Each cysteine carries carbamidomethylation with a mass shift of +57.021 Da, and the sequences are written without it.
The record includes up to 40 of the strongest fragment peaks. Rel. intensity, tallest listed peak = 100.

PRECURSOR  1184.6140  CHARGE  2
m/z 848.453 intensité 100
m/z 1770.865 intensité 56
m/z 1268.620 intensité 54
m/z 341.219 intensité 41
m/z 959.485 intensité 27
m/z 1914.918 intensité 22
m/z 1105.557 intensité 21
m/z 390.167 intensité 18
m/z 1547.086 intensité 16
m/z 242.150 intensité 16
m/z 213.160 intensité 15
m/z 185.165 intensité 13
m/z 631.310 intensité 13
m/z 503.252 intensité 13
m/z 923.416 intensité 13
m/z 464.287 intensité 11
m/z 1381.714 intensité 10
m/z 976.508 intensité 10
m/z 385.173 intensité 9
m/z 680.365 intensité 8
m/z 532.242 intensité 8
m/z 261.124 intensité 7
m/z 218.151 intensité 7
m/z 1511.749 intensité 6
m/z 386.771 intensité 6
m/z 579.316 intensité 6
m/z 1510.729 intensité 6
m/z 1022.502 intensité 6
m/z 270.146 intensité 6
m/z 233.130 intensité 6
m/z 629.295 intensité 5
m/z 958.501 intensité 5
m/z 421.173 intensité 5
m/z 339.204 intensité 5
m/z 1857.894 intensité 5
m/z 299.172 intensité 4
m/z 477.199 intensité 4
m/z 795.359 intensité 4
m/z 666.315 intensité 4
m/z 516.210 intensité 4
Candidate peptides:
#1 VLQIGSPYEIYEQPATDFVAK (confidence 99%)
PTMs: none | Mass error: +5.7 ppm | Share of listed intensity explained: 89% | Bonds covered: 14 of 20 | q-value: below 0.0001 | Protein: Spermidine/putrescine import ATP-binding protein PotA (potA, A0AAF1DBD2) | Residues: 214-234 | Precursor neutral mass: 2367.213 Da | Order not fixed by the main ion series: V1-L2, P7-E9, P14-A15, F18-V19, A20-K21
Assignments:
mz,ion
185.165,a2+
213.160,b2+
218.151,y2+
233.130,PY-CO internal
242.150,LQ internal
261.124,PY internal
270.146,PAT internal
299.172,QIG internal
341.219,b3+
385.173,PATD internal
390.167,PYE internal
421.173,YEQ internal
464.287,y4+
477.199,SPYE internal
503.252,PYEI internal
532.242,PATDF internal
579.316,y5+
631.310,PATDFV internal
666.315,PYEIY internal
680.365,y6+
795.359,PYEIYE internal
848.453,y8+
958.501,y9-H2O+
959.485,y9-NH3+
976.508,y9+
1105.557,y10+
1268.620,y11+
1381.714,y12+
1770.865,y15+
1857.894,y16+
1914.918,y17+

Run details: Sample details: organism: Treponema phagedenis; material: cell pellet. Digested with trypsin. Mass spectrometer used: Q Exactive.